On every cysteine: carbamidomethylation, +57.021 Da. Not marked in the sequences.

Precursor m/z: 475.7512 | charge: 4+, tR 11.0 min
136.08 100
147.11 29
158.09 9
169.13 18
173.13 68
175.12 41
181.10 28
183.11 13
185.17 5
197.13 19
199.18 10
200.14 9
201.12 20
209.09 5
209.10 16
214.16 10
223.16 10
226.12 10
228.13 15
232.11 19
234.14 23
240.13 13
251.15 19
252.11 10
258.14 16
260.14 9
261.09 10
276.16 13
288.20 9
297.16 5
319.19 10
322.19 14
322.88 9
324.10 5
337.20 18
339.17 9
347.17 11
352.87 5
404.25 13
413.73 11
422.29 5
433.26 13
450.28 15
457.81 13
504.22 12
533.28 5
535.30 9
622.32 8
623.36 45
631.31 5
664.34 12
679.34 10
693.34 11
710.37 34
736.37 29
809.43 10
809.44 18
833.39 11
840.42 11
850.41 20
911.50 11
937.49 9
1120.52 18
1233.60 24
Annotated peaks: y1+ +K (147.11) | y2+ +E (276.16) | y3+ +K (404.25) | y4+ +M (535.30) | y5+ +S (622.32) | y6+ +G (679.34) | y7+ +G (736.37) | y8+ +N (850.41) | b2+ +KA (200.14) | b3+ +H (337.20) | b4+ +I (450.28) | b6+ +ME (710.37) | b7+ +V (809.43) | b8+ +Q (937.49) | y2-H2O+ (258.14) | y8-NH3+ (833.39) | b2-NH3+ (183.11) | b3-H2O+ (319.19) | b4-NH3+ (433.26) | b6-NH3+ (693.34) | b6-NH3++ (347.17) | a4+ (422.29) | internal AHI (322.19)
Suggested sequence: KAHIMEVQINGGSMKEK
Match confidence: very strong, 99%
Close rivals: none close
Theoretical neutral mass: 1898.9706 Da
Mass error: +2.7 ppm
Share of listed intensity explained: 32%
Organism: Plasmodium falciparum

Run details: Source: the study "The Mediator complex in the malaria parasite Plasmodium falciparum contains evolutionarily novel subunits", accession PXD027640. The sample material stems from Plasmodium falciparum 3D7. Co-immunoprecipitation of HA-tagged PfMed31 from P. falciparum 3D7 parasites; bound proteins analysed by LC-MS/MS on a Q Exactive. Conditions of this sample: strain: 3D7; genotype: PfMed31 HA-tagged; treatment: bait: PfMed31-HA. The proteins had been digested by trypsin. The peptides were measured on Q Exactive.